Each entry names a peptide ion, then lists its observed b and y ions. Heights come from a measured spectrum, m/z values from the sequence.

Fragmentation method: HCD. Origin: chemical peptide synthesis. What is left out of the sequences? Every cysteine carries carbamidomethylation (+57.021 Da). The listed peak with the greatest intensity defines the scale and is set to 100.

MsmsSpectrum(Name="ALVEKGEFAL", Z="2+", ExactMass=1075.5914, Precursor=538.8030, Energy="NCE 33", ms2=[(132.102,93.0,"y1"),(185.128,100.0,"b2"),(203.139,41.0,"y2"),(284.197,17.0,"b3"),(350.207,5.0,"y3"),(413.239,10.0,"b4"),(437.737,1.0,"b8²⁺"),(541.334,5.0,"b5"),(598.356,5.0,"b6"),(664.366,36.0,"y6"),(727.398,40.0,"b7"),(793.409,47.0,"y7"),(874.467,48.0,"b8"),(892.477,79.0,"y8"),(945.504,17.0,"b9"),(1005.562,3.0,"y9")])

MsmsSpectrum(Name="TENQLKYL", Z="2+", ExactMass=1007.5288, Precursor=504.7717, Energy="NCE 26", ms2=[(132.102,64.0,"y1"),(231.098,82.0,"b2"),(295.165,54.0,"y2"),(423.260,29.0,"y3"),(439.224,20.0,"b7²⁺"),(473.199,18.0,"b4"),(536.344,24.0,"y4"),(586.283,33.0,"b5"),(714.378,16.0,"b6"),(778.446,100.0,"y6"),(877.441,56.0,"b7")])

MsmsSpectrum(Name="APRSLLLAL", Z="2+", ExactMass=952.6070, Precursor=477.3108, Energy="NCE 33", ms2=[(132.102,44.0,"y1"),(203.139,42.0,"y2"),(316.223,1.0,"y3"),(319.703,5.0,"b6²⁺"),(325.198,3.0,"b3"),(376.245,3.0,"b7²⁺"),(525.314,15.0,"b5"),(638.398,92.0,"b6"),(751.482,100.0,"b7"),(822.520,42.0,"b8")])

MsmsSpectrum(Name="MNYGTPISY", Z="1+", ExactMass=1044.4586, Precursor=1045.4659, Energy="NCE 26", ms2=[(246.091,7.0,"b2"),(269.113,7.0,"y2"),(382.197,2.0,"y3"),(409.154,4.0,"b3"),(466.175,3.0,"b4"),(479.250,100.0,"y4"),(567.223,15.0,"b5"),(580.298,7.0,"y5"),(637.319,2.0,"y6"),(664.276,2.0,"b6"),(777.360,11.0,"b7"),(800.383,7.0,"y7"),(864.392,4.0,"b8")])

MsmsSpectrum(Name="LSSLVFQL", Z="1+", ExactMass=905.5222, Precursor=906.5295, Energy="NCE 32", ms2=[(132.102,1.6,"y1"),(201.123,49.2,"b2"),(260.160,46.0,"y2"),(288.155,100.0,"b3"),(401.239,76.2,"b4"),(407.229,47.6,"y3"),(500.308,54.0,"b5"),(506.297,12.7,"y4"),(619.381,9.5,"y5"),(647.376,12.7,"b6"),(775.435,9.5,"b7")])

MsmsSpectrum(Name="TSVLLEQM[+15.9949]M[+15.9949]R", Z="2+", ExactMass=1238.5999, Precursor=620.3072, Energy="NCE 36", ms2=[(175.119,28.6,"y1"),(189.087,73.8,"b2"),(288.155,92.9,"b3"),(322.154,11.9,"y2"),(401.239,31.0,"b4"),(420.191,14.3,"y6²⁺"),(469.190,19.0,"y3"),(476.733,4.8,"y7²⁺"),(597.248,54.8,"y4"),(726.291,100.0,"y5"),(839.375,97.6,"y6"),(952.459,50.0,"y7")])

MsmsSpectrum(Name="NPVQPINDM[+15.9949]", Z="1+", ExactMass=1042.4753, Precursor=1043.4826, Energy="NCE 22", ms2=[(311.171,3.0,"b3"),(395.123,3.0,"y3"),(439.230,16.0,"b4"),(536.283,1.0,"b5"),(605.260,100.0,"y5"),(649.367,13.0,"b6"),(733.319,22.0,"y6"),(763.410,6.0,"b7"),(832.387,4.0,"y7"),(878.437,8.0,"b8"),(929.440,11.0,"y8")])

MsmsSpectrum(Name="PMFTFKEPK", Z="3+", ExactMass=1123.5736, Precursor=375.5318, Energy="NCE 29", ms2=[(147.113,43.0,"y1"),(229.101,42.0,"b2"),(244.166,100.0,"y2"),(373.208,9.0,"y3"),(376.169,18.0,"b3"),(448.747,9.0,"y7²⁺"),(477.217,13.0,"b4"),(501.303,21.0,"y4"),(648.372,19.0,"y5"),(749.419,29.0,"y6"),(896.488,13.0,"y7")])

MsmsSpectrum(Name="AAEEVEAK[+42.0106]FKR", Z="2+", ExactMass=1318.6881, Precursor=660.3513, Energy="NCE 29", ms2=[(143.081,36.0,"b2"),(175.119,20.0,"y1"),(272.124,26.0,"b3"),(303.214,9.0,"y2"),(346.216,2.0,"y5²⁺"),(401.167,38.0,"b4"),(410.737,4.0,"y6²⁺"),(450.282,17.0,"y3"),(460.272,15.0,"y7²⁺"),(500.235,13.0,"b5"),(524.793,26.0,"y8²⁺"),(589.314,66.0,"y9²⁺"),(620.388,22.0,"y4"),(624.833,34.0,"y10²⁺"),(629.278,7.0,"b6"),(691.425,49.0,"y5"),(700.315,3.0,"b7"),(820.468,100.0,"y6"),(870.420,4.0,"b8"),(919.536,58.0,"y7"),(1017.489,2.0,"b9"),(1048.579,36.0,"y8"),(1177.621,16.0,"y9"),(1248.658,1.0,"y10")])

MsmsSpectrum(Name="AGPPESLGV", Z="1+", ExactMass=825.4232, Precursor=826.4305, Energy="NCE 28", ms2=[(226.119,5.0,"b3"),(323.171,3.0,"b4"),(452.214,13.0,"b5"),(539.246,11.0,"b6"),(601.319,10.0,"y6"),(652.330,38.0,"b7"),(698.372,100.0,"y7"),(709.352,10.0,"b8"),(755.393,4.0,"y8")])